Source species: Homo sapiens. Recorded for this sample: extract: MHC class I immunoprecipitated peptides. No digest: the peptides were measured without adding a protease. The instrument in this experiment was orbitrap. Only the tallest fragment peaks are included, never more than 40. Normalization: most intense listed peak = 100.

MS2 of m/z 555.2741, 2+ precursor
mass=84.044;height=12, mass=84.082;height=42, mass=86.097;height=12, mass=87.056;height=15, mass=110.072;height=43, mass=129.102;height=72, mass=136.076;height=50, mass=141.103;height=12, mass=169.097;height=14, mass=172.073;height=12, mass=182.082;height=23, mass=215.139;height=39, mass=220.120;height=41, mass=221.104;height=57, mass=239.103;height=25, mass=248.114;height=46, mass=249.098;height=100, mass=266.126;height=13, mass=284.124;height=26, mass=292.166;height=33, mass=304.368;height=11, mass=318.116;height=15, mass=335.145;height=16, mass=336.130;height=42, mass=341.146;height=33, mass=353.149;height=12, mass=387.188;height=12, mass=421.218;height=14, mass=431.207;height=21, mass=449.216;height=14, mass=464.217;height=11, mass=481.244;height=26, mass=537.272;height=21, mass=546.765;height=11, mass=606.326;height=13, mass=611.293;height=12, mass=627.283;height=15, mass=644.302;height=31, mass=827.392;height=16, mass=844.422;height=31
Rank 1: QHSIYKNGY (prob. 99%)
Modifications: none; Theoretical neutral mass: 1108.5302 Da; Cleavages seen: 6 of 8; Order not shown by the fragments: Q1-H2, S3-I4
Identified fragments: 84.044 (imm Q-NH3), 84.082 (imm K-NH3), 86.097 (imm L/I), 87.056 (imm N), 110.072 (imm H), 136.076 (imm Y), 172.073 (int. NG), 182.082 (y1), 239.103 (y2), 248.114 (b2-H2O), 249.098 (b2-NH3), 266.126 (b2), 292.166 (int. YK), 335.145 (b3-H2O), 336.130 (b3-NH3), 353.149 (y3), 449.216 (b4-NH3), 464.217 (y4-NH3), 481.244 (y4), 546.765 (precursor-NH3++), 611.293 (b5-H2O), 627.283 (y5-NH3), 644.302 (y5), 827.392 (y7-NH3), 844.422 (y7)